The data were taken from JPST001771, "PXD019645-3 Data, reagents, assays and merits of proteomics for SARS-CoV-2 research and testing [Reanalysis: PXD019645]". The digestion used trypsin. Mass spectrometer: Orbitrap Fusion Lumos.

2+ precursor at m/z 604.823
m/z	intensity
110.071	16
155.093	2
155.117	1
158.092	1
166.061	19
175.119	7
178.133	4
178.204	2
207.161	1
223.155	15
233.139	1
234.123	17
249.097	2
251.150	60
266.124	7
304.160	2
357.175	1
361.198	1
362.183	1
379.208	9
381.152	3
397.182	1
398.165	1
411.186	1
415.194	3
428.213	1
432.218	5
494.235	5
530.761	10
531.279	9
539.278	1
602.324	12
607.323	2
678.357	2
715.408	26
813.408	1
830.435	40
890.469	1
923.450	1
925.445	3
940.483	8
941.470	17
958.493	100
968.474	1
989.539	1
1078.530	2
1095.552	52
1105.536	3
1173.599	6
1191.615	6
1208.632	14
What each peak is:
  110.071 immonium H
  158.092 y1-NH3
  175.119 y1
  223.155 a2
  233.139 b2-H2O
  251.150 b2
  266.124 internal HQ
  304.160 y2
  357.175 internal QDL
  361.198 b3-H2O
  362.183 b3-NH3
  379.208 b3
  381.152 internal HQD
  415.194 y3-NH3
  428.213 internal QDLA
  432.218 y3
  494.235 b4
  539.278 y9-H2O++
  602.324 y5
  607.323 b5
  678.357 b6
  715.408 y6
  813.408 y7-NH3
  830.435 y7
  940.483 y8-H2O
  941.470 y8-NH3
  958.493 y8
  1078.530 y9-NH3
  1095.552 y9
  1208.632 parent
Ranked matches: {"LHQDLAVQER": "firm"}
Molecular formula: C51H85N17O17; Monoisotopic mass: 1207.6309 Da; Explained intensity: 82%; Bond coverage: 9 of 9; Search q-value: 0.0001; Observed mass: 1207.631 Da